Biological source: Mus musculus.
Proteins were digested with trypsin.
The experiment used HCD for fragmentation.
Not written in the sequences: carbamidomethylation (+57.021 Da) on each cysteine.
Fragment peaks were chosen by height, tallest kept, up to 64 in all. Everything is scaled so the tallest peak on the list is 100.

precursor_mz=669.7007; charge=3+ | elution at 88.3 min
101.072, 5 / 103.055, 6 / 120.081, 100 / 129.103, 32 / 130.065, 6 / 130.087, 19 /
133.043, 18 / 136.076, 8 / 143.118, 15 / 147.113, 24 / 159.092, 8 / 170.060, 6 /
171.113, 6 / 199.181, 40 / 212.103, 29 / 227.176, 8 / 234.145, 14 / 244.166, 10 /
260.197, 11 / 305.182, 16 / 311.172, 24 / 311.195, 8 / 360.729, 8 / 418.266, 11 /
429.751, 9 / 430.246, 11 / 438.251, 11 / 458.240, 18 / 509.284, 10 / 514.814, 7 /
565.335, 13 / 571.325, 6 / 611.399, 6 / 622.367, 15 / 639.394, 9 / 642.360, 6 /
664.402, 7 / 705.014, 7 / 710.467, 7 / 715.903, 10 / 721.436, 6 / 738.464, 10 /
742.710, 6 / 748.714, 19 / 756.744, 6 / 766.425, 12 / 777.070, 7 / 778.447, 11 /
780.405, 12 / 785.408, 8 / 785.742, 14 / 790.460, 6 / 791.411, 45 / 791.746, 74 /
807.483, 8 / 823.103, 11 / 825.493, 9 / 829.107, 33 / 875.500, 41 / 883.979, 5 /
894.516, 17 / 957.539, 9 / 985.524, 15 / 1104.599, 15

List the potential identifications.
#1 QAVRAIVSCFPNVFIASK	99%

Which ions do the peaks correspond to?
ion	m/z
y1+	147.113
y2+	234.145
y3+	305.182
y4+	418.266
y5+	565.335
y6+	664.402
y7+	778.447
y8+	875.500
y8++	438.251
b6+	639.394
b7+	738.464
b8+	825.493
b9+	985.524
y1-H2O+	129.103
y1-NH3+	130.087
b5-NH3+	509.284
b6-NH3+	622.367
b6-H2O++	311.195
b7-NH3+	721.436
b7-H2O++	360.729
b8-H2O+	807.483
a1+	101.072
a6+	611.399
a7+	710.467
PNV internal	311.172
FPNV internal	458.240
PNVFI internal	571.325
PNVFIA internal	642.360
Imm-F	120.081
Imm-C(cam)	133.043

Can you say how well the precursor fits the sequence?
The calculated m/z equals 669.6997; accordingly, the error equals +1.6 ppm.

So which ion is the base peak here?
The annotation at m/z 120.081 is Imm-F, which stands for the immonium ion of phenylalanine.

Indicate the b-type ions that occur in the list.
b6, b7, b8 and b9.

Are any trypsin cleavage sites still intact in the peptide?
1, after R4.